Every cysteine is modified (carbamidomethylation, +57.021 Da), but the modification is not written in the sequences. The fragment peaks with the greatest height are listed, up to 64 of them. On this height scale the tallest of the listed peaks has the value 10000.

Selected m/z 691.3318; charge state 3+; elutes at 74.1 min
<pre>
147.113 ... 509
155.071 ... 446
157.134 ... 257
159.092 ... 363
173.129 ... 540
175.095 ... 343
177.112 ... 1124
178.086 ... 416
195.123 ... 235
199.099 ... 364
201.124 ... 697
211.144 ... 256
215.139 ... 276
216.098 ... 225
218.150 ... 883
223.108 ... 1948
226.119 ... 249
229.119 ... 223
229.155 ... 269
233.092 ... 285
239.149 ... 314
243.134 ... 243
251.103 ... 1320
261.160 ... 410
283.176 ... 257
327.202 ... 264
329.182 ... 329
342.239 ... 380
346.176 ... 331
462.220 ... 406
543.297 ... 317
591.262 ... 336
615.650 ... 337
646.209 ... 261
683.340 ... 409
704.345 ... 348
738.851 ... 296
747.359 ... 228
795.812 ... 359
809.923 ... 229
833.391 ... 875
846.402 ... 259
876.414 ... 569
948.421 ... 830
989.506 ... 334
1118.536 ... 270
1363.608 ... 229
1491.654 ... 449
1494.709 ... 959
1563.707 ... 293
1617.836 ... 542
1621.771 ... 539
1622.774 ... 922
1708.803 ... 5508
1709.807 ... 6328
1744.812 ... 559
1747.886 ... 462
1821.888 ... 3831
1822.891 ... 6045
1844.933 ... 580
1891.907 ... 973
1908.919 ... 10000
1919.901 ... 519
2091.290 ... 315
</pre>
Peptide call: YSISQERFLDELEDEAK, probability 0.99
Formula: C90H138N22O34 | Error: -0.5 ppm | Explained intensity: 76% | Backbone bonds with an ion: 12 of 16 | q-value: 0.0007 | Neutral mass: 2070.974 Da
Explained peaks: y16 = 1908.919, y14 iso1 = 1709.807, y15 iso1 = 1822.891, y14 = 1708.803, y15 = 1821.888, a2 = 223.108, b2 = 251.103, y16-NH3 = 1891.907, y13 iso1 = 1622.774, y2 = 218.150, y7 = 833.391, y8 = 948.421, y2-NH3 = 201.124, y13 = 1621.771, y1 = 147.113, FL internal = 261.160, y4 = 462.220, y6 = 704.345, y5 = 591.262, b3-H2O = 346.176, y3-H2O = 329.182, y12-NH3^2 = 738.851, b2-H2O = 233.092, EL-CO internal = 215.139, EL internal = 243.134, y12^2 = 747.359, SQ internal = 216.098, LD internal = 229.119

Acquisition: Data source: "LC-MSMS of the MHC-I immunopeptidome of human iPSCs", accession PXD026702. The analysed material came from Homo sapiens. The study profiles MHC class I-presented peptides of human induced pluripotent stem cells to find pluripotency-associated peptides that could serve as shared tumor-specific antigens. Three iPSC lines were analysed either untreated or after interferon gamma treatment to raise MHC-I levels, each in two technical injections. Experimental condition: strain: Fibro-iPSC; material: cells; treatment: untreated; extract: MHC class I immunoprecipitation (W6/32). Keep in mind that nobody digested this sample with a protease before measuring it. Measurements were performed with Q Exactive HF as the instrument.